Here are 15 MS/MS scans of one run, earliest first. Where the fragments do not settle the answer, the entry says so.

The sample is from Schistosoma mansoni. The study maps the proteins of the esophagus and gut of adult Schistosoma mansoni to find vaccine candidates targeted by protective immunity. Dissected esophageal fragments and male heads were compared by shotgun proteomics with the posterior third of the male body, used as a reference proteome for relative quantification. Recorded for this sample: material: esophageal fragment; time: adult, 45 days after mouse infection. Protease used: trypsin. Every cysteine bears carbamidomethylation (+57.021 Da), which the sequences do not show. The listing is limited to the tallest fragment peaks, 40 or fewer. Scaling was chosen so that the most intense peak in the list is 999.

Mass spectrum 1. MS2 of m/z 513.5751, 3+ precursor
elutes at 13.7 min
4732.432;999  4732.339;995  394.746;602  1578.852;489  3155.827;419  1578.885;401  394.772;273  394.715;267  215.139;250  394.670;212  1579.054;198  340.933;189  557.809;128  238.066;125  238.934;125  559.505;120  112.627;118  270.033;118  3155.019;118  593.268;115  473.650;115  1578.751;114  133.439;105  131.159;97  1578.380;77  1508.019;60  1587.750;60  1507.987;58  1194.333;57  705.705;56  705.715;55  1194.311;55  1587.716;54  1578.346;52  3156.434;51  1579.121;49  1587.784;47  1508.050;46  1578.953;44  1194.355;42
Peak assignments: none made
Sequences that fit: unknown

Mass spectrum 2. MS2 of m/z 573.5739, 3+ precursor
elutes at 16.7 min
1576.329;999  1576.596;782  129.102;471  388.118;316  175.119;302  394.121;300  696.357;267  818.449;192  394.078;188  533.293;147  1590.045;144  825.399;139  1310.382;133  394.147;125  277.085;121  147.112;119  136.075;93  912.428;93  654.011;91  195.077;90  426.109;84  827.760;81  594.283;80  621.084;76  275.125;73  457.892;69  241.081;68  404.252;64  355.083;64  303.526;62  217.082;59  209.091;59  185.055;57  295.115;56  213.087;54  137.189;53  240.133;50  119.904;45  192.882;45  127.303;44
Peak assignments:
147.112  y1 +K
404.252  y3 +KE
533.293  y4 +E
696.357  y5 +Y
825.399  y6 +E
912.428  y7 +S
129.102  y1-H2O
241.081  b2-H2O
388.118  b3-H2O
136.075  Imm-Y
Sequences that fit:
1) EEM(ox)EASNSEYEKEK, 0.90
Precursor mass error: +0.6 ppm; Cleavages seen: 6 of 13

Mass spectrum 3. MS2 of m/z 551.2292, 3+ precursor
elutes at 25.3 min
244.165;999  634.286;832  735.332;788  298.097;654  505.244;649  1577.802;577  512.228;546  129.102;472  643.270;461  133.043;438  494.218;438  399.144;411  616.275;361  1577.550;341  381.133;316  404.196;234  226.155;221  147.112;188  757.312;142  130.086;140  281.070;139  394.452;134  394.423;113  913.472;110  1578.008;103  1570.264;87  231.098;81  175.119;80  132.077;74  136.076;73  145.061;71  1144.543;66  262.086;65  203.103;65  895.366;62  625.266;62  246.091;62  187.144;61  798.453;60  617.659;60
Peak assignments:
147.112  y1 +K
244.165  y2 +P
404.196  y3 +C
505.244  y4 +T
634.286  y5 +E
735.332  y6 +T
895.366  y7 +C
298.097  b2 +CH
399.144  b3 +T
512.228  b4 +I
643.270  b5 +M
757.312  b6 +N
129.102  y1-H2O
130.086  y1-NH3
226.155  y2-H2O
616.275  y5-H2O
381.133  b3-H2O
494.218  b4-H2O
133.043  a1
203.103  int(TE-CO)
231.098  int(TE)
246.091  int(MN)
262.086  int(CT)
Sequences that fit:
1) CHTIMNCTETCPK, 0.99
Precursor mass error: +2.1 ppm; Cleavages seen: 11 of 12

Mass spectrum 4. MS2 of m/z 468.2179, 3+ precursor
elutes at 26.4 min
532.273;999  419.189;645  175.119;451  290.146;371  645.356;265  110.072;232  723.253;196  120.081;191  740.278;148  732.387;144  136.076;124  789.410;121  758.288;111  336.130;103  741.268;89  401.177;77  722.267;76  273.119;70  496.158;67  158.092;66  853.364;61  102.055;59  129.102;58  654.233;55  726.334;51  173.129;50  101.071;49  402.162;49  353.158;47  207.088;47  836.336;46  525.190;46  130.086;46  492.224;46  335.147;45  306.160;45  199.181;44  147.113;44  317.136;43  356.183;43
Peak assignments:
175.119  y1 +R
290.146  y2 +D
419.189  y3 +E
532.273  y4 +L
645.356  y5 +L
732.387  y6 +S
789.410  y7 +G
353.158  b3 +QSH
336.130  b6^2+ +CTG
758.288  b7 +S
158.092  y1-NH3
273.119  y2-NH3
401.177  y3-H2O
402.162  y3-NH3
335.147  b3-H2O
496.158  b4-NH3
654.233  b6-NH3
740.278  b7-H2O
741.268  b7-NH3
853.364  b8-H2O
101.071  a1
102.055  Imm-E
110.072  Imm-H
Sequences that fit:
1) QSHCTGSLLEDR, 0.99
Precursor mass error: +0.8 ppm; Cleavages seen: 8 of 11

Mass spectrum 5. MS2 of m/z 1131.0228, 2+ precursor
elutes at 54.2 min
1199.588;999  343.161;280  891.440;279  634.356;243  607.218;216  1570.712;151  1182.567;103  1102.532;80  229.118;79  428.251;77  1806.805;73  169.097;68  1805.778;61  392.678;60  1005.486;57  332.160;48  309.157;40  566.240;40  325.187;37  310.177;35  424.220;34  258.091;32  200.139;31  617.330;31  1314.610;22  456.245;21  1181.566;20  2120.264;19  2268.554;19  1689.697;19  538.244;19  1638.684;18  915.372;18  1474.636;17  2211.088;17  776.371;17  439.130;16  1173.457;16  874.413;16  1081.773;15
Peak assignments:
310.177  y2 +YK
424.220  y3 +N
634.356  y5 +PL
891.440  y7 +PC
1005.486  y8 +N
1102.532  y9 +P
1199.588  y10 +P
1314.610  y11 +D
1474.636  y12 +C
229.118  b2 +LD
343.161  b3 +N
456.245  b4 +L
617.330  y5-NH3
874.413  y7-NH3
1182.567  y10-NH3
428.251  a4
169.097  int(PA)
258.091  int(PC)
309.157  int(PPN)
325.187  int(NLP)
332.160  int(PAY)
439.130  int(YCD)
566.240  int(PPNPC)
607.218  int(PAYCD)
Sequences that fit:
1) LDNLPAYCDPPNPCPLNYK, 0.99
Precursor mass error: +0.8 ppm; Cleavages seen: 12 of 18

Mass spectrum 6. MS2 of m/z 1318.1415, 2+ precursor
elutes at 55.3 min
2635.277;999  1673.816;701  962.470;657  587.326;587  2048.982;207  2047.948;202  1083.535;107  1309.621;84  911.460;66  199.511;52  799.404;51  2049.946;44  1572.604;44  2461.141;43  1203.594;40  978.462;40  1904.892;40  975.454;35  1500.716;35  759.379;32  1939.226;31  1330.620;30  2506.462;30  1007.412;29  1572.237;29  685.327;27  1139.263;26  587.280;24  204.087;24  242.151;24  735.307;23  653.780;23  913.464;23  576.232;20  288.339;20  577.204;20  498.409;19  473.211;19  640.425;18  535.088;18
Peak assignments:
587.326  y5
799.404  y7 +PD
962.470  y8 +Y
759.379  y13^2+
242.151  b2 +IQ
1673.816  b14
2461.141  b21
685.327  y6-NH3
1330.620  y11-NH3
1500.716  y13-NH3
1309.621  precursor-NH3^2+
2635.277  precursor
Sequences that fit:
1) IQNDELYLEGIRNDYPDNLQGR, 0.90
Precursor mass error: +0.4 ppm; Cleavages seen: 6 of 21

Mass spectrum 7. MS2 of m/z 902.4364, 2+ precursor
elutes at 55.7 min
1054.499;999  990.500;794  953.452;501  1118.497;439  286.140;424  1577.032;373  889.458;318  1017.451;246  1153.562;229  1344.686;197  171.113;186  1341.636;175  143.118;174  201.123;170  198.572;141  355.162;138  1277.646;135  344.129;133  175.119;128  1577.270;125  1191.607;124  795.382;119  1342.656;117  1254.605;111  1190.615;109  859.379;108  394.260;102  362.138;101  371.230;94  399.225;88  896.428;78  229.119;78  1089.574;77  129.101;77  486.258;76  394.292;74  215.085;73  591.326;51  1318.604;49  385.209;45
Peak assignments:
175.119  y1 +R
859.379  y7
1017.451  y9 +GT
1118.497  y10 +T
1318.604  y12 +TV
171.113  b2 +GL
286.140  b3 +D
399.225  b4 +L
486.258  b5 +S
591.326  y5-CH4SO
795.382  y7-CH4SO
896.428  y8-CH4SO
953.452  y9-CH4SO
1054.499  y10-CH4SO
1153.562  y11-CH4SO
143.118  a2
371.230  a4
Sequences that fit:
1) GLDLSTVTGTGM(ox)YGM(ox)IR, 0.99
Precursor mass error: +2.2 ppm; Cleavages seen: 8 of 16

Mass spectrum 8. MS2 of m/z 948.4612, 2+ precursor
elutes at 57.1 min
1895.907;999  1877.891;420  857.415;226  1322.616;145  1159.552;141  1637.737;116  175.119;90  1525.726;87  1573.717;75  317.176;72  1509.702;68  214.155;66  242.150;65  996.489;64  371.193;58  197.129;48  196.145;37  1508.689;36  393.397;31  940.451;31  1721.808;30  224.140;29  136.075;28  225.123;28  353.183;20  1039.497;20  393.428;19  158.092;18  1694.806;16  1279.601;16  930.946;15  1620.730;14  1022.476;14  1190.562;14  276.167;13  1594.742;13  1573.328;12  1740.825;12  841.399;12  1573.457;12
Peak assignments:
175.119  y1 +R
276.167  y2 +T
857.415  y7
1525.726  y11
242.150  b2 +QL
371.193  b3 +E
1039.497  b7
1620.730  b12
1721.808  b13 +T
158.092  y1-NH3
996.489  y8-NH3
1159.552  y9-NH3
1322.616  y10-NH3
1508.689  y11-NH3
1637.737  y12-NH3
224.140  b2-H2O
225.123  b2-NH3
353.183  b3-H2O
1022.476  b7-NH3
214.155  a2
1895.907  precursor
136.075  Imm-Y
Sequences that fit:
1) QLEWYYRPFYSSTR, 0.90
Precursor mass error: +4.0 ppm; Cleavages seen: 5 of 13

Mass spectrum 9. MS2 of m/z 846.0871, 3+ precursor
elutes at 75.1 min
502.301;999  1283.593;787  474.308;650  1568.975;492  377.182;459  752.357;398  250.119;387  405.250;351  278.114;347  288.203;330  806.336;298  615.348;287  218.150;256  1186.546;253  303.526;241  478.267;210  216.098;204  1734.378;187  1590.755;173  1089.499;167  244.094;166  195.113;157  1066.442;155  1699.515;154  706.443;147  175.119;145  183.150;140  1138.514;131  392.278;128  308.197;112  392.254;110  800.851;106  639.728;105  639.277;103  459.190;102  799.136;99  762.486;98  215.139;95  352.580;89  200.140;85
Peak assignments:
218.150  y2 +AK
478.267  y4 +PY
1089.499  y9
1186.546  y10 +P
1283.593  y11 +P
278.114  b2 +NY
377.182  b3 +V
639.277  b5 +FD
752.357  b6 +I
200.140  y2-H2O
250.119  a2
308.197  int(IPP)
405.250  int(IPPP)
459.190  int(PTEM)
502.301  int(PPPPI)
Sequences that fit:
1) NYVFDIPPPPIPPTEMYSPYAK, 0.90
Precursor mass error: -0.0 ppm; Cleavages seen: 9 of 21

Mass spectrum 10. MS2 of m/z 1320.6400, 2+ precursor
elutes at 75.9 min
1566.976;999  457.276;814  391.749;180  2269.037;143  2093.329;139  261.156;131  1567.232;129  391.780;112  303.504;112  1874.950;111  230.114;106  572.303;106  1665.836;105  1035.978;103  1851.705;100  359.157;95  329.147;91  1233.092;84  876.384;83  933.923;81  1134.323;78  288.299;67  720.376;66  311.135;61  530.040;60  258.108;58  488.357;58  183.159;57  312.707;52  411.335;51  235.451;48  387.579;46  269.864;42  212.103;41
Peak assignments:
261.156  y2 +NK
457.276  y4 +PV
572.303  y5 +D
230.114  b2 +TQ
359.157  b3 +E
212.103  b2-H2O
311.135  int(QEA-H2O)
329.147  int(QEA)
Sequences that fit:
1) TQEAQSGPLWYAM(ox)ESLIFDPVNK, 0.60

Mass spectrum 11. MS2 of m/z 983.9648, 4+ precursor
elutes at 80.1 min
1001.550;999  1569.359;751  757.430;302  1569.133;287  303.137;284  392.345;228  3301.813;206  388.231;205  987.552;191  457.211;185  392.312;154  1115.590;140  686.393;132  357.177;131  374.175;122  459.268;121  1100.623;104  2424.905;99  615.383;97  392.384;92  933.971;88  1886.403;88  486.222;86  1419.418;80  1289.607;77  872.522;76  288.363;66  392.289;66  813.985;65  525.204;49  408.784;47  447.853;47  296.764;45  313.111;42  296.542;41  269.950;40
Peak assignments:
388.231  y4
459.268  y5 +A
686.393  y7 +NL
757.430  y8 +A
1001.550  y10 +PF
1115.590  y11 +N
357.177  b3 +DIQ
486.222  b4 +E
457.211  int(PIMD)
Sequences that fit:
1) DIQEPIMDAASSIGSSLSGNQSNGNSEQNPFANLAGGVR, 0.60

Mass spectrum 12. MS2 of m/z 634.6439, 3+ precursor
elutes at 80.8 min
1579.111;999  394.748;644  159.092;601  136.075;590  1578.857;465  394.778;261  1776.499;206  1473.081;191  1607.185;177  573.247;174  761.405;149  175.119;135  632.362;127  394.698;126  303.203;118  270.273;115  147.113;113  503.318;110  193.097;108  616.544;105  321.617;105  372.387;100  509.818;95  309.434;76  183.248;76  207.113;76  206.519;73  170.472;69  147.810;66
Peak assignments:
147.113  y1 +K
303.203  y3 +GV
503.318  y5 +SL
632.362  y6 +E
761.405  y7 +E
193.097  a2
136.075  Imm-Y
159.092  Imm-W
Sequences that fit:
1) GYITEWLDYEESLGVK, 0.90
Precursor mass error: +0.2 ppm; Cleavages seen: 5 of 15

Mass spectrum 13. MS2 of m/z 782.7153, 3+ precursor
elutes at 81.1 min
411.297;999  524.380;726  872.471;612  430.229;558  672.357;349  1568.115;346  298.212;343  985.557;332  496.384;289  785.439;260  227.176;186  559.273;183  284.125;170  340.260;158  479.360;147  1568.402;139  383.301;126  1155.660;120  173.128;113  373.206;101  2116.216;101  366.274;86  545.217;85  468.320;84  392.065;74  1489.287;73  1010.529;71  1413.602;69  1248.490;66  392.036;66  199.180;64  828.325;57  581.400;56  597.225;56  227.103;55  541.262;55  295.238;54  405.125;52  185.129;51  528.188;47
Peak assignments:
373.206  y3 +PEK
430.229  y4 +G
559.273  y5 +E
672.357  y6 +L
785.439  y7 +I
872.471  y8 +S
985.557  y9 +L
1155.660  y11 +GL
545.217  b5
828.325  b8 +PAD
1248.490  b12
541.262  y5-H2O
528.188  b5-NH3
284.125  int(PAD)
Sequences that fit:
1) VNGNCPADFSEGLLSILEGPEK, 0.99
Precursor mass error: +1.3 ppm; Cleavages seen: 11 of 21

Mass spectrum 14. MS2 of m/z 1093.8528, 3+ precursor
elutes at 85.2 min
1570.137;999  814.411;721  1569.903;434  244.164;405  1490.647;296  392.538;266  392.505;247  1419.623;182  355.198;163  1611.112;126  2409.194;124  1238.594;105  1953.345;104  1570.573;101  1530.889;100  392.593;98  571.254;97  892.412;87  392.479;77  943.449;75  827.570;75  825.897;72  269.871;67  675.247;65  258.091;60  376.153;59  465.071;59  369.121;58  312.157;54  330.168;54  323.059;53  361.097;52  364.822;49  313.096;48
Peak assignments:
244.164  y2 +PK
814.411  y7
943.449  y8 +E
1419.623  y12
1490.647  y13 +A
892.412  b8
355.198  y3-H2O
376.153  int(LM(ox)D)
571.254  int(PCLAE)
Sequences that fit:
1) TSQTDVLM(ox)DIQVLTDIACSTQEPCLAEPK, 0.60

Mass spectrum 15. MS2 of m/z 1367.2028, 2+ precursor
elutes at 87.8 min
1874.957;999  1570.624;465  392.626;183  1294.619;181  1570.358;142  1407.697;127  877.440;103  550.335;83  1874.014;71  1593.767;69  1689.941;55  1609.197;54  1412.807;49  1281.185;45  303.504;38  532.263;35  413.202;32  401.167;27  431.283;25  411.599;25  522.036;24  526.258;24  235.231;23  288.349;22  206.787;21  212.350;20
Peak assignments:
550.335  y4
877.440  y7 +PDD
1294.619  y11
1407.697  y12 +I
1593.767  y13 +W
1874.957  y16 +PLA
532.263  b5
401.167  b4-H2O
Sequences that fit:
1) TTSELVDIPLAWITTTNPDDYVIR, 0.90
Precursor mass error: +0.1 ppm; Cleavages seen: 7 of 23